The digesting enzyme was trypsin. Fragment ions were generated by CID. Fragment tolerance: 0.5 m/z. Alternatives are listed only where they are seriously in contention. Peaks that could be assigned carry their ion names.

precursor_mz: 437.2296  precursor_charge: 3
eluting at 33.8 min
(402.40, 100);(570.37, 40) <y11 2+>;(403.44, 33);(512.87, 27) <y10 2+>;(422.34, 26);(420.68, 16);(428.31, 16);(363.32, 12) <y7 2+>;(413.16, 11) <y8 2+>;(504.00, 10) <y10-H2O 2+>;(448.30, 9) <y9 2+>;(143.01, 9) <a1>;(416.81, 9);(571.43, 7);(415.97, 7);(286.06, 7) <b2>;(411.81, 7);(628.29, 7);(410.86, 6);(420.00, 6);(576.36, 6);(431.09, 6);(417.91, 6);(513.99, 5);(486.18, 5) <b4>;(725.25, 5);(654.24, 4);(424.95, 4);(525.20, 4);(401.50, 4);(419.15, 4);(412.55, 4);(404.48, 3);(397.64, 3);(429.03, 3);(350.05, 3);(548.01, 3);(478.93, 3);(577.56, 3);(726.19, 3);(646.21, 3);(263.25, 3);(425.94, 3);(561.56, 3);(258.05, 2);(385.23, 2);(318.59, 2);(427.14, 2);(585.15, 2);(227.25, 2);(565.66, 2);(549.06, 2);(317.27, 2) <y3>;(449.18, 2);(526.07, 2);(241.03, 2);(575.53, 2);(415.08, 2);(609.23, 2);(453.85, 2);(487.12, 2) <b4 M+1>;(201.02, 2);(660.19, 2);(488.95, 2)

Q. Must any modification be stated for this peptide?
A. Yes, report carbamidomethylation on the N-terminus.

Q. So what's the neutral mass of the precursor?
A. By the relation M = (m/z − 1.00728) × 3, M is 1308.667 Da.

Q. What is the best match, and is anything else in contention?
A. [Carbamidomethyl]-LDEAVAEAHLGK [probable, 85%]; none of these [outside chance, 15%]

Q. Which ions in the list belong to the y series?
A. y3, y7, y8, y9, y10 and y11.

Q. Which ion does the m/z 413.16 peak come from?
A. The annotation at m/z 413.16 is y8 2+, which stands for the last 8 residues (VAEAHLGK), charge 2+.